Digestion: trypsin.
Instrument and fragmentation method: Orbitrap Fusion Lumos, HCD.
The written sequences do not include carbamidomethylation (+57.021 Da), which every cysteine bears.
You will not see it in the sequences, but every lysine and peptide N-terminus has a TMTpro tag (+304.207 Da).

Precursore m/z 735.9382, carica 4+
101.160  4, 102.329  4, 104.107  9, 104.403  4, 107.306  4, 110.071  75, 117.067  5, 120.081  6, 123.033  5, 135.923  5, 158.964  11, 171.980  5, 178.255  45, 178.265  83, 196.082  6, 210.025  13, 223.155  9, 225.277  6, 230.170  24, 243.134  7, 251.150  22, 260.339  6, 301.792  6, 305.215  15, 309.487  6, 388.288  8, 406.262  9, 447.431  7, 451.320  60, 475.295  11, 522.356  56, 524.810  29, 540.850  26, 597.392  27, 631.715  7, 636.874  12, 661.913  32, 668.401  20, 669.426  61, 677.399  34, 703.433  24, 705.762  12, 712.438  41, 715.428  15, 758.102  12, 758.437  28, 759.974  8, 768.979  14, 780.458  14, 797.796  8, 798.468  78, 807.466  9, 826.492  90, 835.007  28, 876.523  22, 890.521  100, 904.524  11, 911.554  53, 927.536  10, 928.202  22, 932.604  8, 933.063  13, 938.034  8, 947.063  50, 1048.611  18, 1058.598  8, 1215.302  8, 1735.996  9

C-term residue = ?
Lysine (K).

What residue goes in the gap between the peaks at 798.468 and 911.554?
With a residue mass of 113.084, leucine or isoleucine (L/I) matches the gap of 113.086.

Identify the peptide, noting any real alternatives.
TEKLLETIDQLHLEFAK
Match probability: 99%

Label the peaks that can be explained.
451.320 is y1 +K, 522.356 is y2 +A, 669.426 is y3 +F, 798.468 is y4 +E, 911.554 is y5 +L, 1048.611 is y6 +H, 524.810 is y6++, 406.262 is b1 +T, 540.850 is b4++ +EKL, 597.392 is b5++ +L, 661.913 is b6++ +E, 712.438 is b7++ +T, 768.979 is b8++ +I, 826.492 is b9++ +D, 890.521 is b10++ +Q, 947.063 is b11++ +L, 677.399 is b12+++ +H, 758.102 is b14+++ +LE, 780.458 is y4-H2O, 636.874 is y8-NH3++, 703.433 is b7-H2O++, 759.974 is b8-H2O++, 223.155 is int(LH-CO), 243.134 is int(LE), 251.150 is int(LH), 110.071 is H immonium, 120.081 is F immonium, 305.215 is intact tag, 758.437 is b14+++ isotope

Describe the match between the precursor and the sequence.
Calculated m/z: 735.9361; error: +2.8 ppm.

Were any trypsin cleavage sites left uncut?
Missed cleavages: 1; C-terminal to K3.